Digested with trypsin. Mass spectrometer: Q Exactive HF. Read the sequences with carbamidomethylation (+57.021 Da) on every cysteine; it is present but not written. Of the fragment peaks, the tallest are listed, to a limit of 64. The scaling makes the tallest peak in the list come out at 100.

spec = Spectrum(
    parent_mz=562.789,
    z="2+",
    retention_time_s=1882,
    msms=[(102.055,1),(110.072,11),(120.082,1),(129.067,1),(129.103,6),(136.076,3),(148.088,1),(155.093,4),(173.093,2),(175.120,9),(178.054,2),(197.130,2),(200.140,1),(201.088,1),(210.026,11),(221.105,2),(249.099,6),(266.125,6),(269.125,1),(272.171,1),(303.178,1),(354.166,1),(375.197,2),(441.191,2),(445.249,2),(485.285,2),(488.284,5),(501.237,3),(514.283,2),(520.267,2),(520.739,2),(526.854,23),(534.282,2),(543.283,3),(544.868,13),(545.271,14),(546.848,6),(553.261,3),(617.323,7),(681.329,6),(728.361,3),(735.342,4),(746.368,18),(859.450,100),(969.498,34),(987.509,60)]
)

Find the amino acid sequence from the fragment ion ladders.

From precursor m/z 562.789 and charge 2+, the neutral mass comes to 1123.563 Da.

y-ion series, C-terminus onward, starting at 19.018 (water plus a proton):
y1 175.120: +156.102 = R
y3 375.197: +200.077 = tentatively A + E, order unknown
y4 488.284: +113.087 = L/I
y5 617.323: +129.039 = E
y6 746.368: +129.045 = E
y7 859.450: +113.082 = L/I
y8 987.509: +128.059 = Q
Remaining mass between the last y ion and MH+: 137.06 = H

From these steps alone: HQLEEL<gap 200.077>R. Each L may be isoleucine.

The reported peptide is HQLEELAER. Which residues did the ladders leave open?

Gap 200.077 -> AE (200.080)
The peptide's calculated mass is 1123.562 Da.

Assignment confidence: high, 99%
Assigned peaks:
ion	m/z
y7+	859.450
y8+	987.509
y8-H2O+	969.498
y6+	746.368
imm(H)	110.072
y1+	175.120
y5+	617.323
b2-NH3+	249.099
b2+	266.125
y4+	488.284
y6-H2O+	728.361
y3+	375.197
int AE-CO	173.093
int AE	201.088
imm(E)	102.055